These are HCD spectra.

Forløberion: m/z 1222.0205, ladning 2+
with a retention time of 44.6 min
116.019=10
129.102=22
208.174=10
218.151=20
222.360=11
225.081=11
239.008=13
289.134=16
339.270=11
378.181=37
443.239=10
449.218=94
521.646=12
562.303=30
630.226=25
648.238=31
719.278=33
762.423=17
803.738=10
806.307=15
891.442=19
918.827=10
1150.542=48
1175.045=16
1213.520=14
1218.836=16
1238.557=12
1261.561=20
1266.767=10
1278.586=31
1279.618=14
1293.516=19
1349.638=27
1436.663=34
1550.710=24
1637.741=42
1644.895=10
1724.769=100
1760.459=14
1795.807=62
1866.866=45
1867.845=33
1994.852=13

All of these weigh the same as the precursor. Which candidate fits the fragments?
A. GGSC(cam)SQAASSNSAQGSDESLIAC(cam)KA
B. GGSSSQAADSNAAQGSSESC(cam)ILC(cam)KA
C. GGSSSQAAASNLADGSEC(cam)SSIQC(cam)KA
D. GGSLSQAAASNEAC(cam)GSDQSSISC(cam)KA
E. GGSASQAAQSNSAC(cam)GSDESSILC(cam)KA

A - GGSC(cam)SQAASSNSAQGSDESLIAC(cam)KA.

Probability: 0.99
Fragment annotation: 218.15 is y_2, 378.18 is y_3, 449.22 is y_4, 562.30 is y_5, 762.42 is y_7, 1150.54 is y_11, 1278.59 is y_12, 1349.64 is y_13, 1436.66 is y_14, 1550.71 is y_15, 1637.74 is y_16, 1724.77 is y_17, 1795.81 is y_18, 1866.87 is y_19, 648.24 is b_7, 719.28 is b_8, 806.31 is b_9, 1293.52 is b_14, 1994.85 is b_21, 1261.56 is y_12-NH3, 630.23 is b_7-H2O, 1213.52 is precursor-NH3++, 289.13 is internal C(cam)K